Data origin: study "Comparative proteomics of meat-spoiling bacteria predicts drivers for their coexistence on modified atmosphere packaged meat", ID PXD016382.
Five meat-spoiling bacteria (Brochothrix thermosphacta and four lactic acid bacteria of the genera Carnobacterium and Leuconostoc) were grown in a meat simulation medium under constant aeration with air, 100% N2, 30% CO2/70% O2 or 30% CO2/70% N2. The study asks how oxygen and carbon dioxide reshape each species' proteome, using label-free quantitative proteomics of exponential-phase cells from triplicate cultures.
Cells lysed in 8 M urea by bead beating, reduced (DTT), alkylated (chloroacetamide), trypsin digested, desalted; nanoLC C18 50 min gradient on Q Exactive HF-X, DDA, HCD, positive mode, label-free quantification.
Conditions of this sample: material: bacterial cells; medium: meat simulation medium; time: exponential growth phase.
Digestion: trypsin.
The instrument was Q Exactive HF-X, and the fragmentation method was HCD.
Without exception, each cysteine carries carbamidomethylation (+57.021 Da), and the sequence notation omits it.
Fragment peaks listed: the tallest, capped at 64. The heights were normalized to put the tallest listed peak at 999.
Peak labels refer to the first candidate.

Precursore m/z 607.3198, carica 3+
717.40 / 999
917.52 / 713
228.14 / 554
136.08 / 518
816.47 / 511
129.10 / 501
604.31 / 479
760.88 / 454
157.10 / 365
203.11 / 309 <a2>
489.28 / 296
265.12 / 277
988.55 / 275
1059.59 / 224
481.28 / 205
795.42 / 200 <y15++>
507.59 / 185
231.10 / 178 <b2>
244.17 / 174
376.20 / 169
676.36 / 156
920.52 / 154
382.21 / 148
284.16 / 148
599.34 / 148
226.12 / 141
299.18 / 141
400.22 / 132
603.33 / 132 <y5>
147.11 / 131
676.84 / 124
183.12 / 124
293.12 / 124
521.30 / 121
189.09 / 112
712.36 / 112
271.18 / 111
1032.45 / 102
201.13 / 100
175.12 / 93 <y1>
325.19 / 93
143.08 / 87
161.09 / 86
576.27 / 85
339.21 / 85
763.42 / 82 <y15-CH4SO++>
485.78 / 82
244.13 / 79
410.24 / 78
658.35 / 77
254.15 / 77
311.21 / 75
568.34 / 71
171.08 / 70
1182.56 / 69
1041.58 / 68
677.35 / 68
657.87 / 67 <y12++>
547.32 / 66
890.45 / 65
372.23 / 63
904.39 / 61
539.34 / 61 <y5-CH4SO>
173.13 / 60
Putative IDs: {"TEGSMDAGNLLKPM(ox)LAR": "high"}
Elemental formula: C75H130N22O26S2
Bonds covered: 4 of 16
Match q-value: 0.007
Order not fixed by the main ion series: T1-E2, G3-M5, D6-K12, P13-A16